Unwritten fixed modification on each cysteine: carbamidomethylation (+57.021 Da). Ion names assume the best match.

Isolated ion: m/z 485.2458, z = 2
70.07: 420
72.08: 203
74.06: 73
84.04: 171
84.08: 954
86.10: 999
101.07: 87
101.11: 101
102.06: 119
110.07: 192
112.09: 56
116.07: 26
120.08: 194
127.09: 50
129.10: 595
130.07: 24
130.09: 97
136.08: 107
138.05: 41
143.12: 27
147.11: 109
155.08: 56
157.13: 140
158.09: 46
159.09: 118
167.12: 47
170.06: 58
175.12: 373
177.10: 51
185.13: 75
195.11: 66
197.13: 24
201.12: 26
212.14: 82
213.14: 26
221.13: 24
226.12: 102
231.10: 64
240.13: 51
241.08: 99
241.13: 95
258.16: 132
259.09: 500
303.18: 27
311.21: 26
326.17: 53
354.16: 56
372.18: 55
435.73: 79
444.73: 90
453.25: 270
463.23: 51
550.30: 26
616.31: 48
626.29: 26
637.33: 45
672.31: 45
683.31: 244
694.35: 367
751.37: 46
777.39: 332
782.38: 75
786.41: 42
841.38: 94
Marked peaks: {"175.12": "y1 +R", "550.30": "y4 +IFD", "637.33": "y5 +S", "694.35": "y6 +G", "841.38": "y7 +M[+15.9949]", "158.09": "y1-NH3", "777.39": "y7-CH4SO", "212.14": "b2-CH4SO", "101.11": "a1", "453.25": "parent-CH4SO++", "84.08": "immonium K-NH3", "86.10": "immonium L/I", "112.09": "immonium R-NH3", "120.08": "immonium F"}
Peptide: KM[+15.9949]GSIFDR
Confidence: 0.99
Mods: oxidation on M2; Calculated monoisotopic mass: 968.4750 Da; Precursor mass error: +2.2 ppm; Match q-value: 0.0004; Taxon: Mus musculus; Precursor neutral mass: 968.477 Da; Residues whose order the peaks leave open: I5-D7

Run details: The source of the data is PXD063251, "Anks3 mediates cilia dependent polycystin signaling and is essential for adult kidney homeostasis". The sample derives from Mus musculus. The sample: strain: Pkd1 flox/flox; Pax8rtTA; TetOCre; material: primary kidney cell culture; extract: anti-Anks3 immunoprecipitate, 75 kDa gel band. The peptides come from proteins digested with trypsin. Note that the instrument was Q Exactive Plus.